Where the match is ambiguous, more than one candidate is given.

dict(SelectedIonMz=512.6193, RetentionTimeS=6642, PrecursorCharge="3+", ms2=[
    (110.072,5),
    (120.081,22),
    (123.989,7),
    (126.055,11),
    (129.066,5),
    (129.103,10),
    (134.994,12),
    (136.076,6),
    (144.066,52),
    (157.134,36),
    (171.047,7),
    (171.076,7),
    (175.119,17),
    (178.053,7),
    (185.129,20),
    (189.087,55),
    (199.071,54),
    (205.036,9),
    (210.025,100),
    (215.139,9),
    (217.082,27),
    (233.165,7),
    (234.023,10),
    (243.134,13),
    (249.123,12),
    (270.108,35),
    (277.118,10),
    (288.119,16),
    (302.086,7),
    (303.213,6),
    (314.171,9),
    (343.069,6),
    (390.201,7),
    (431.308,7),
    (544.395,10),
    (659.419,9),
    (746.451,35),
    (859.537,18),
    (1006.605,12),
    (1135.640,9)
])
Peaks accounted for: y1 +R 175.12; y2 +K 303.21; y3 +K 431.31; y4 +L 544.40; y5 +D 659.42; y6 +S 746.45; y7 +L 859.54; y8 +F 1006.61; y9 +E 1135.64; b2 +DT 217.08; b3 +A 288.12; b2-H2O 199.07; b3-H2O 270.11; a2 189.09; int. AI-CO 157.13; int. AI 185.13; int. IE-CO 215.14; int. IE 243.13; int. EF-CO 249.12; int. EF 277.12; int. AIE 314.17; int. IEF 390.20; F immonium 120.08
Call: DTAIEFLSDLKKR
Estimated confidence: secure
Modifications: none
Formula: C68H114N18O22
Monoisotopic mass: 1534.8355 Da
Mass error: +0.4 ppm
Explained intensity: 63%
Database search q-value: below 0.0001
Protein's organism: Leishmania tarentolae
Precursor neutral mass: 1534.836 Da
Stretches of unproven order: D1-T2

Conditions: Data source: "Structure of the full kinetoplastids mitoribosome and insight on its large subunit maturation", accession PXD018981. The study covers Leishmania tarentolae and Trypanosoma cruzi cruzi. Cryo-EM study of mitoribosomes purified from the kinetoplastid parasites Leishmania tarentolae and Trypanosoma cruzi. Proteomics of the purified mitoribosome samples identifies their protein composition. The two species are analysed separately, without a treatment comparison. Protease: trypsin. The peptide ions were fragmented by HCD; the mass spectrometer was Q Exactive.